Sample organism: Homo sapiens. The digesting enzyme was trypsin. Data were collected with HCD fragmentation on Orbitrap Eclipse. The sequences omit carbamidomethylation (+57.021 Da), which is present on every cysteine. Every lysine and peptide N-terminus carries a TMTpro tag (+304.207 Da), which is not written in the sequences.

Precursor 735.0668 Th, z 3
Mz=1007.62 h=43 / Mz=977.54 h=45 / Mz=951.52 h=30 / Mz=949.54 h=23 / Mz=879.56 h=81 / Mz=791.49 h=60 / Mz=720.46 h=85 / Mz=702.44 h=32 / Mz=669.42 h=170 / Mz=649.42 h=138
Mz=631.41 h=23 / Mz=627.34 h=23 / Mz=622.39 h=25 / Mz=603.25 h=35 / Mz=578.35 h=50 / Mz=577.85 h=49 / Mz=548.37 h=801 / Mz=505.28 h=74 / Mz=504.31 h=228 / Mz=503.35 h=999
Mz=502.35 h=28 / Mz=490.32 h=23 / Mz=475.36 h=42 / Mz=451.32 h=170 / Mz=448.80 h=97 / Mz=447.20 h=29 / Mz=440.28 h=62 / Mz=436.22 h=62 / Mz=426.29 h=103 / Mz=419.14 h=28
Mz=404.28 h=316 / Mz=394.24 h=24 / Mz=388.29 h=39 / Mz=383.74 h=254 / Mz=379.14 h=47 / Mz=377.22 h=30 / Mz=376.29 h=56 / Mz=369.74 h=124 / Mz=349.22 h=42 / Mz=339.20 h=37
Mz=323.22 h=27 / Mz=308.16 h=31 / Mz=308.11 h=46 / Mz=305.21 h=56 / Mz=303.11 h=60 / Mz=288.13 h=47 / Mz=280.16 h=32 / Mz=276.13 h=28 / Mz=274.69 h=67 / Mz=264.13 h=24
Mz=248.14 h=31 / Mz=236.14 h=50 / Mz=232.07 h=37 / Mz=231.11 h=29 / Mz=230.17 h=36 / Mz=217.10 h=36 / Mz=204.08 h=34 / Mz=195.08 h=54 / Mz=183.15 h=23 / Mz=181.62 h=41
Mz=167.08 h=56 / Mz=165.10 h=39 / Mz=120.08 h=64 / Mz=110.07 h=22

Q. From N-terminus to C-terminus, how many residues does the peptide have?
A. Number of residues: 14.

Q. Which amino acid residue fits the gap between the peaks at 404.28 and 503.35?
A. The residue mass of valine (V) is 99.07, which matches the gap of 99.07.

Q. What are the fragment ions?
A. 451.32 is y_1 | 548.37 is y_2 | 274.69 is y_2^2+ | 649.42 is y_3 | 720.46 is y_4 | 791.49 is y_5 | 951.52 is y_6 | 404.28 is b_1 | 503.35 is b_2 | 977.54 is b_6 | 631.41 is y_3-H2O | 702.44 is y_4-H2O | 669.42 is b_4-H3PO4 | 879.56 is b_6-H3PO4 | 1007.62 is b_7-H3PO4 | 376.29 is a_1 | 475.36 is a_2 | 949.54 is a_6 | 204.08 is int. CA-CO | 232.07 is int. CA | 248.14 is int. QF-CO | 276.13 is int. QF | 303.11 is int. CAA | 308.11 is int. FC | 339.20 is int. PLQ | 379.14 is int. FCA | 603.25 is int. PS[+79.9663]PLQ | 120.08 is F immonium | 305.21 is tag ion

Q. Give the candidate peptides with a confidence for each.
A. VVPS[+79.9663]PLQFCAATPK (firm, 99%)